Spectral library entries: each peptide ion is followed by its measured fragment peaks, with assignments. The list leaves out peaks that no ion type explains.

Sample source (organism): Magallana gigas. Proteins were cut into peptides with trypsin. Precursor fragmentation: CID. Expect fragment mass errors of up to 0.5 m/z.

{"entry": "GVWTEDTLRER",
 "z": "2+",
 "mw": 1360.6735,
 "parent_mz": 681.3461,
 "mass_to_charge": [286.25,304.33,337.80,395.47,443.28,510.45,555.31,573.52,603.41,670.40,672.16,674.47,789.52,900.54,901.54,1002.56,1003.50,1019.52,1058.44,1159.74,1187.59,1188.61,1205.75,1206.59],
 "h": [64,70,331,168,94,142,104,105,304,118,1000,205,174,60,190,251,90,63,122,68,468,316,65,62],
 "ann": ["y2-H2O+","y2+","y5++","y6++","y3-NH3+","y8++","b5-H2O+ or y4-H2O+","y4+ or b5+","y9++","b6-H2O+","precursor-H2O++","y5+","y6+ or b7+","y7-H2O+","y7-NH3+","y8-NH3+","y8-NH3+ M+1","y8+","b9+","a10+","b10+","b10+ M+1","y9+","y9+ M+1"]}
Estimated confidence: 0.99

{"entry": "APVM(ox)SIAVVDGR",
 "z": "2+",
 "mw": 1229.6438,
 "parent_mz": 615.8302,
 "mass_to_charge": [232.19,347.25,415.19,446.31,502.35,531.97,545.42,580.43,597.42,598.42,729.48,730.55,785.43,786.62,816.51,817.56,963.51,964.53,999.54,1000.51,1062.51],
 "h": [512,145,108,284,92,80,319,321,1000,522,215,95,135,77,435,109,303,86,336,129,145],
 "ann": ["y2+","y3+","b4+","y4+","b5+","y10++","y5+","y11++","b6-H2O+","b6-H2O+ M+1","y7+","y7+ M+1","b8+","b8+ M+1","y8+","y8+ M+1","y9+","y9+ M+1","b10+","b10+ M+1","y10+"]}
Estimated confidence: 0.99

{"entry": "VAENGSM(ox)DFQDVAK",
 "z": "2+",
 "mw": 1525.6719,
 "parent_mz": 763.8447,
 "mass_to_charge": [218.20,317.26,432.30,560.35,605.43,614.49,669.83,679.00,687.29,688.27,705.49,707.41,708.46,714.35,754.92,803.37,820.34,822.40,823.46,949.31,950.39,967.44,969.53,1056.45,1057.49,1077.38,1078.39,1095.44,1113.52,1114.54,1193.37,1210.48,1227.45,1228.56,1292.49,1309.44,1310.57,1362.62,1380.48,1381.54],
 "h": [110,174,460,374,215,604,369,1000,92,105,227,418,107,269,875,103,182,641,153,100,127,114,379,472,125,98,152,250,703,246,154,368,552,173,254,462,199,137,289,104],
 "ann": ["y2+","y3+","y4+","y5+","y11-H2O++","y11++","y12-H2O++","y12++","b7-H2O+","b7-NH3+","y13-H2O++ or b7+","y6+","y6+ M+1","y13++","precursor-H2O++","b8-NH3+","b8+","y7+","y7+ M+1","b9-H2O+","b9-NH3+","b9+","y8+","y9+","y9+ M+1","b10-H2O+","b10-NH3+","b10+","y10+","y10+ M+1","b11-NH3+","b11+","y11+","y11+ M+1","b12-NH3+","b12+","b12+ M+1","b13-H2O+","b13+","b13+ M+1"]}
Estimated confidence: 0.99

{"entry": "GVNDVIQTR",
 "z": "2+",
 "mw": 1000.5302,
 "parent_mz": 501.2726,
 "mass_to_charge": [175.06,276.19,404.32,423.27,467.28,485.26,517.38,581.38,616.49,708.50,726.43,731.48,845.44],
 "h": [75,184,447,375,75,689,1000,80,152,53,154,143,306],
 "ann": ["y1+","y2+","y3+","y7++","b5-H2O+","b5+","y4+","b6-NH3+","y5+","b7-H2O+","b7+","y6+","y7+"]}
Estimated confidence: 0.99